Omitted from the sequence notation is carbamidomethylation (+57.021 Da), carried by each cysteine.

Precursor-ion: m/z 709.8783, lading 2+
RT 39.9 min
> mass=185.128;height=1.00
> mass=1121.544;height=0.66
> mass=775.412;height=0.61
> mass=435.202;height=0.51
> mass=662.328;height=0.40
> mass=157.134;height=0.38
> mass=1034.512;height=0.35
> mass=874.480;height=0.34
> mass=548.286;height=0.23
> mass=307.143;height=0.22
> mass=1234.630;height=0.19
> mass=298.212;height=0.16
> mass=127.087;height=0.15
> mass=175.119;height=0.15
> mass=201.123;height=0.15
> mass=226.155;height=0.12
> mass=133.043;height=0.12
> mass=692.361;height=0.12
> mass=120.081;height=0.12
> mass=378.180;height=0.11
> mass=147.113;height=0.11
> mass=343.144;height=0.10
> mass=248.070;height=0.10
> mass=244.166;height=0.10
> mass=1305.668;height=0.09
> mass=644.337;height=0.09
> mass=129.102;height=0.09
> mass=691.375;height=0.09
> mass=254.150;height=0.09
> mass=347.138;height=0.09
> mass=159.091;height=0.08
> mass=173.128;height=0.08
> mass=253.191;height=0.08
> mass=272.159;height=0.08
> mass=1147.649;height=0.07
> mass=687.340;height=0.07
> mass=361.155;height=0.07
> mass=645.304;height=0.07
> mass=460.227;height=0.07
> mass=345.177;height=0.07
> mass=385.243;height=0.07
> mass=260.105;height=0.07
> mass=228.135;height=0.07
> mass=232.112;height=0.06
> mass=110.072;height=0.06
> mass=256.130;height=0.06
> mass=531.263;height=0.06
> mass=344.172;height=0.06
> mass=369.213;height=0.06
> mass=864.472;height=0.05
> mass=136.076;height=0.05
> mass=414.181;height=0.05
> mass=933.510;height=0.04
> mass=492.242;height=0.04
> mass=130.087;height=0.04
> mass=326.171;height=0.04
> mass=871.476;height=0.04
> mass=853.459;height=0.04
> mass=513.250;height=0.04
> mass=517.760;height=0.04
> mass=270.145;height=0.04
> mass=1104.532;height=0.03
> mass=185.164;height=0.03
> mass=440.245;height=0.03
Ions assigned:
| m/z | ion |
|---|---|
| 147.113 | y(1) +K |
| 307.143 | y(2) +C |
| 378.180 | y(3) +A |
| 435.202 | y(4) +G |
| 548.286 | y(5) +I |
| 662.328 | y(6) +N |
| 775.412 | y(7) +L |
| 874.480 | y(8) +V |
| 1034.512 | y(9) +C |
| 517.760 | y(9)++ |
| 1121.544 | y(10) +S |
| 1234.630 | y(11) +L |
| 1305.668 | y(12) +A |
| 185.128 | b(2) +IA |
| 298.212 | b(3) +L |
| 385.243 | b(4) +S |
| 644.337 | b(6) +CV |
| 871.476 | b(8) +LN |
| 129.102 | y(1)-H2O |
| 130.087 | y(1)-NH3 |
| 361.155 | y(3)-NH3 |
| 531.263 | y(5)-NH3 |
| 645.304 | y(6)-NH3 |
| 853.459 | b(8)-H2O |
| 157.134 | a(2) |
| 173.128 | LS-CO internal |
| 201.123 | LS internal |
| 228.135 | LN internal |
| 232.112 | CV-CO internal |
| 248.070 | SC internal |
| 254.150 | ALS-H2O internal |
| 260.105 | CV internal |
| 272.159 | ALS internal |
| 347.138 | SCV internal |
| 133.043 | Imm-C(cam) |
Best hit: IALSCVLNIGACK, 0.99
Molecular formula: C60H107N17O18S2
Theoretical neutral mass: 1417.7421 Da
Intensity explained: 77%
Protein: Peptidyl-prolyl cis-trans isomerase D (PPID, Q08752)
Residues: 271-283
Species: Homo sapiens
Measured neutral mass: 1417.742 Da

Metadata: organism=Homo sapiens. Sample conditions: run type: fraction series; strain: Hep3B; material: cells; health: hepatocellular carcinoma; method: Q Exactive, data-dependent LC-MS/MS; fraction: fraction 19. For these spectra the fragmentation method was HCD.